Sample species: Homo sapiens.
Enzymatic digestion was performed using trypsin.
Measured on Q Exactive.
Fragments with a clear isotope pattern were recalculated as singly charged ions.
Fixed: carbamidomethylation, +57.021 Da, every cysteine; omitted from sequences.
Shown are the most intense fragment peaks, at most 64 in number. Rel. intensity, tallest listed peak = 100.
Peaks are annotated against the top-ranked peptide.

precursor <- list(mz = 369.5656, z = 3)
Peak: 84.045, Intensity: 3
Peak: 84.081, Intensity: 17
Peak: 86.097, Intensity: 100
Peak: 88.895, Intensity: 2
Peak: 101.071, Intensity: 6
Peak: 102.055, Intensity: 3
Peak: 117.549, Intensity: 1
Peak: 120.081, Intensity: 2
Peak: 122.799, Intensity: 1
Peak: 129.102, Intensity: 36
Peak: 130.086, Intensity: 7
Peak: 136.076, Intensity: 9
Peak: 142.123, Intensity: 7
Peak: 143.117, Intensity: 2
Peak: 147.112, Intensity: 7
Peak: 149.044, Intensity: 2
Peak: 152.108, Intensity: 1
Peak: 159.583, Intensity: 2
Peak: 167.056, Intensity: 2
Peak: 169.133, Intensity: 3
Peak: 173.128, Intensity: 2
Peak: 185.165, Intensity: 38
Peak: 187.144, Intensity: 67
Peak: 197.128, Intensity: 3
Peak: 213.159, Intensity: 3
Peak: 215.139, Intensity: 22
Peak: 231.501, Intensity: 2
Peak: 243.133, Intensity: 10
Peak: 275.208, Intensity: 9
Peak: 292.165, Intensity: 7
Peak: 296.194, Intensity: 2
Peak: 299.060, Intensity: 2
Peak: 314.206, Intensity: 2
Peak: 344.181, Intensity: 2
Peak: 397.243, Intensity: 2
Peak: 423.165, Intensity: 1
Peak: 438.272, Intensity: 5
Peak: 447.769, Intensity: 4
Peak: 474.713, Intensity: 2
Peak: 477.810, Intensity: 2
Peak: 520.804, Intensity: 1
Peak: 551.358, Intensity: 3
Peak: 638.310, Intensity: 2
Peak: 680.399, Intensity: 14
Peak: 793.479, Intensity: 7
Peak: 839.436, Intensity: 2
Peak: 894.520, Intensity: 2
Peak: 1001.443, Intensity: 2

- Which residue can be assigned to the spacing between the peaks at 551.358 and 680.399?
  It works out to 129.041, which fits glutamate (E) (residue mass 129.043).

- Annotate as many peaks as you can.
  - 84.05: imm. E-H2O
- 84.08: imm. K-NH3
- 86.10: imm. L/I
- 102.06: imm. E
- 129.10: y1-H2O
- 130.09: y1-NH3
- 136.08: imm. Y
- 147.11: y1
- 185.17: a2
- 187.14: internal-LT-CO
- 197.13: internal-LT-H2O
- 213.16: b2
- 215.14: internal-LT
- 243.13: internal-LE
- 275.21: y2
- 292.17: internal-YK
- 296.19: b3-H2O
- 314.21: b3
- 344.18: internal-TLE
- 397.24: y6++
- 438.27: y3
- 447.77: y7++
- 551.36: y4
- 680.40: y5
- 793.48: y6
- 894.52: y7

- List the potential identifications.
  VLTLELYKK
Confidence: 99%
Alternative assignments: -